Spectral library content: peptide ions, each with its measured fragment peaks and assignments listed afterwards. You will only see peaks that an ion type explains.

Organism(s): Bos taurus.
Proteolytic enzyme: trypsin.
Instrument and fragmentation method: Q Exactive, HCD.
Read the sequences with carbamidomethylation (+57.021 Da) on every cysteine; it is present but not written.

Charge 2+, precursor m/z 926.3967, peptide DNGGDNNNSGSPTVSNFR
175.119 | 0.06 = y1
230.076 | 0.04 = b2
322.189 | 0.08 = y2
344.122 | 0.04 = b4
436.229 | 0.10 = y3
459.147 | 0.04 = b5
505.244 | 0.04 = y4-H2O
523.262 | 0.68 = y4
556.160 | 0.05 = b6-NH3
573.185 | 0.04 = b6
622.331 | 0.12 = y5
670.207 | 0.04 = b7-NH3
723.372 | 0.06 = y6
784.262 | 0.04 = b8-NH3
820.433 | 1.00 = y7
871.282 | 0.06 = b9-NH3
907.473 | 0.18 = y8
917.892 | 0.04 = precursor-NH3 2+
964.481 | 0.40 = y9
1051.520 | 0.34 = y10
1165.565 | 0.20 = y11
1279.599 | 0.10 = y12
1393.649 | 0.06 = y13
Est. probability: 99%

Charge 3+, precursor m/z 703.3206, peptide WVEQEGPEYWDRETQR
159.091 | 0.25 = Imm-W
175.119 | 0.10 = y1
258.160 | 0.61 = a2
286.155 | 0.21 = b2
415.196 | 0.08 = b3
577.275 | 0.07 = y8 2+
672.349 | 0.08 = y5-NH3
689.370 | 0.10 = y5
690.321 | 0.14 = y10 2+
697.647 | 0.07 = precursor-NH3 3+
718.832 | 0.57 = y11 2+
774.351 | 0.08 = y12-H2O 2+
783.351 | 0.26 = y12 2+
838.869 | 0.22 = y13-NH3 2+
847.381 | 0.34 = y13 2+
902.897 | 0.26 = y14-H2O 2+
911.904 | 1.00 = y14 2+
961.440 | 0.34 = y15 2+
Est. probability: 99%